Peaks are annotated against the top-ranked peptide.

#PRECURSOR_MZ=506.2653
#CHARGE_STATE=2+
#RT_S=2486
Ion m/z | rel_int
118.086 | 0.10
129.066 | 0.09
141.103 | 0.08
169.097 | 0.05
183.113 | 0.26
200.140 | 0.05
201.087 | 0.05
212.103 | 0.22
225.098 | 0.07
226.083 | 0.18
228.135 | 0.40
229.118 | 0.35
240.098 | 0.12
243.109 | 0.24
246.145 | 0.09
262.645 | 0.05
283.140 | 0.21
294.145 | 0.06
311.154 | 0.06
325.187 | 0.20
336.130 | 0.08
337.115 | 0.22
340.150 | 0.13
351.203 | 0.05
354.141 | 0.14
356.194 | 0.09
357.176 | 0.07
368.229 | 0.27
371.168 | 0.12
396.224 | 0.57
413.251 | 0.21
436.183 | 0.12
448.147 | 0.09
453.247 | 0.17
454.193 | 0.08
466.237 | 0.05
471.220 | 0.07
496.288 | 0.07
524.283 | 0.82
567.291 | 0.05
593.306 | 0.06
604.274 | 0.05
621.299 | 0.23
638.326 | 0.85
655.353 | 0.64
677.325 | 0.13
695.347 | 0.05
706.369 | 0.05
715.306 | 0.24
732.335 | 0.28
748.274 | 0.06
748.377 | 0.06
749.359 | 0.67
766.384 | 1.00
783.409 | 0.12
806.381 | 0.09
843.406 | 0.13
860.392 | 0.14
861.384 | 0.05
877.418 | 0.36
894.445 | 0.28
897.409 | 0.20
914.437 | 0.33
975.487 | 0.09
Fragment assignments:
- y1, 118.086
- y2, 246.145
- b2, 169.097
- b3, 283.140
- b4, 396.224
- b5, 524.283
- b6, 638.326
- b7, 766.384
- b8, 894.445
- y2-H2O, 228.135
- y2-NH3, 229.118
- y3-H2O, 356.194
- y3-NH3, 357.176
- y4-NH3, 471.220
- b6-NH3, 621.299
- b7-H2O, 748.377
- b7-NH3, 749.359
- b8-NH3, 877.418
- a2, 141.103
- a4, 368.229
- a5, 496.288
- internal PN, 212.103
- internal QN, 243.109
- internal PNL, 325.187
- internal QNQ, 371.168
- internal PNLQ, 453.247
- internal PNLQN, 567.291
- internal PNLQNQ, 695.347
Likeliest peptide: APNLQNQQV (confidence 0.90) / PANLQNQQV (confidence 0.05)
Mods: none; Formula: C42H70N14O15; Precursor mass error: +1.5 ppm; Bonds covered: 7 of 8; Protein match: Transcription factor Sp1 (SP1, P08047); Location: 152-160; Precursor neutral mass: 1010.516 Da; Residues whose order the peaks leave open: A1-P2

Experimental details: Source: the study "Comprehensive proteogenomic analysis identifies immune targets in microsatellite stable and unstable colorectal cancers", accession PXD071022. The biological material was derived from Homo sapiens. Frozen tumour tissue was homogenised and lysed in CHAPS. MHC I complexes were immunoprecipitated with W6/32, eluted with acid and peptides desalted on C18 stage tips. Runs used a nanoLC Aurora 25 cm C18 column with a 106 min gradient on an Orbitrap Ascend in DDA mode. Recorded for this sample: material: primary tumor tissue (large intestine); clinical group: mucinous adenocarcinoma; extract: HLA class I peptides (W6/32 immunoprecipitation). Enzyme: none (no digestion step). Instrument = Orbitrap Ascend.